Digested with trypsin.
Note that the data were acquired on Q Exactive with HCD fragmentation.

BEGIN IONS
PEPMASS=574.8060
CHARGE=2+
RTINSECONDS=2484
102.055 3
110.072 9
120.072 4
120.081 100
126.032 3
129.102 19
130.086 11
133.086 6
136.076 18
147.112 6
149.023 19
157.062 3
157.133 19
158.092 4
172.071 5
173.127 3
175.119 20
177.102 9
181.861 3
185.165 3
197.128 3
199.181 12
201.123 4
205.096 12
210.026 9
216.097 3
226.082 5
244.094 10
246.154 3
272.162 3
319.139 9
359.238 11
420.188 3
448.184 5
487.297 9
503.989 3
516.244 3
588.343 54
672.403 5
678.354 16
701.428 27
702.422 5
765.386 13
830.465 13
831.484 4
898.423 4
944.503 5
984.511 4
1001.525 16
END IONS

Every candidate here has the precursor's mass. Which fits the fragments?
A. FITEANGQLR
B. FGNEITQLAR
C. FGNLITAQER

B
Ion types: b and y; matched: 2 for A, 12 for B and 6 for C.

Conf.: secure, 99%
Explained peaks:
E immonium: 102.055
F immonium: 120.081
y1-NH3: 158.092
int. GN: 172.071
y1: 175.119
a2: 177.102
b2: 205.096
int. NE-CO: 216.097
int. NE-H2O: 226.082
int. NE: 244.094
y2: 246.154
b3: 319.139
y3: 359.238
a4: 420.188
b4: 448.184
y4: 487.297
y5: 588.343
y6: 701.428
y7: 830.465
y8: 944.503
y9-NH3: 984.511
y9: 1001.525